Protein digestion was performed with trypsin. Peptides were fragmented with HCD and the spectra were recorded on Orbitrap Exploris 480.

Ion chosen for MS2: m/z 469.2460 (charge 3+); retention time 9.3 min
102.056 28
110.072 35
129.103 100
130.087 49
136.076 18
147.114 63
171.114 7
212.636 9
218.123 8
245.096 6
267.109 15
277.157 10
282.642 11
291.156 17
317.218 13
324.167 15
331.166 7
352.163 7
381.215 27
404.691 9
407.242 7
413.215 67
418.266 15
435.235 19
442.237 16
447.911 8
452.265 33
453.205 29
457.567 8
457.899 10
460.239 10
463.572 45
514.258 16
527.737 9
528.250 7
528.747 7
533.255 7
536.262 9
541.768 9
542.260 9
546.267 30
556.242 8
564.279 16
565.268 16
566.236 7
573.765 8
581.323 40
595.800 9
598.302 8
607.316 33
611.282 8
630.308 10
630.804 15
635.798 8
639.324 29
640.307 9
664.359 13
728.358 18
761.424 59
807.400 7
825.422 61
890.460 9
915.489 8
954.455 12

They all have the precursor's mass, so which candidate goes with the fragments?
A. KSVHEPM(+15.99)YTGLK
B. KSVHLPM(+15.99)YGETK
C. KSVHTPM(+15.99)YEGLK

Chosen: A (KSVHEPM(+15.99)YTGLK).

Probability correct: 99%
Matched peaks: 147.114 y(1), 317.218 y(3), 418.266 y(4), 581.323 y(5), 728.358 y(6), 825.422 y(7), 413.215 y(7)^2, 954.455 y(8), 546.267 y(9)^2, 595.800 y(10)^2, 639.324 y(11)^2, 452.265 b(4), 291.156 b(5)^2, 573.765 b(10)^2, 630.308 b(11)^2, 129.103 y(1)-H2O, 130.087 y(1)-NH3, 761.424 y(7)-CH4SO, 807.400 y(7)-H2O, 381.215 y(7)-CH4SO^2, 890.460 y(8)-CH4SO, 607.316 y(11)-CH4SO^2, 630.804 y(11)-NH3^2, 435.235 b(4)-NH3, 218.123 b(4)-NH3^2, 564.279 b(5)-NH3, 282.642 b(5)-NH3^2, 331.166 b(6)-NH3^2, 404.691 b(7)-NH3^2, 447.911 precursor-CH4SO^3, 463.572 precursor-NH3^3, 171.114 internal-GL, 245.096 internal-PM(+15.99), 267.109 internal-HE, 324.167 internal-SVH, 102.056 immonium E, 110.072 immonium H, 136.076 immonium Y